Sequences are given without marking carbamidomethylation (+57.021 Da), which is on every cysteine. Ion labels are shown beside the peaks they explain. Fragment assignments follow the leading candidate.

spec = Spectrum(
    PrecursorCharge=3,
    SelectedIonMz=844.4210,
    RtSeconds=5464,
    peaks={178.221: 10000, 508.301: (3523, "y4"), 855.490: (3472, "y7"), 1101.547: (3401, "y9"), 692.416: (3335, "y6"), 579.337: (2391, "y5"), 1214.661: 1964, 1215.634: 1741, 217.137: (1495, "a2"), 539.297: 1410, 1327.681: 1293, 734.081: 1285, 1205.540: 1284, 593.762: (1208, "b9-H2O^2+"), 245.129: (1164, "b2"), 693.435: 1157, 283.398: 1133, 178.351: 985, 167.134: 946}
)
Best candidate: MLDEMK(+114.04)DNLLLDMYLAPHVR
How sure: 90%
Calculated monoisotopic mass: 2530.2382 Da
Error: +1.2 ppm
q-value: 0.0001
Species: Homo sapiens
Neutral mass: 2530.241 Da
Residues the ladder does not order: M1-L2, D3-L11, D12-M13, P17-R20

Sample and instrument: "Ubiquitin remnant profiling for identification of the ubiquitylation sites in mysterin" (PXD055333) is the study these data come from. Organism(s): Homo sapiens. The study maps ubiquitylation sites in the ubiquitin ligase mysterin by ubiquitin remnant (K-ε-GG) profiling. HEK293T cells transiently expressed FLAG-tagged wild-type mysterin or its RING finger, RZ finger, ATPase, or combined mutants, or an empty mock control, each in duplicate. Sample details: strain: HEK293T; material: cells; genotype: mysterin RING finger and ATPase mutant (H4014N/K2426A/K2775A) overexpression; extract: K-ε-GG ubiquitin remnant peptide enrichment. The proteins were cleaved with trypsin. Note that the data were acquired on Orbitrap Fusion Lumos with HCD fragmentation.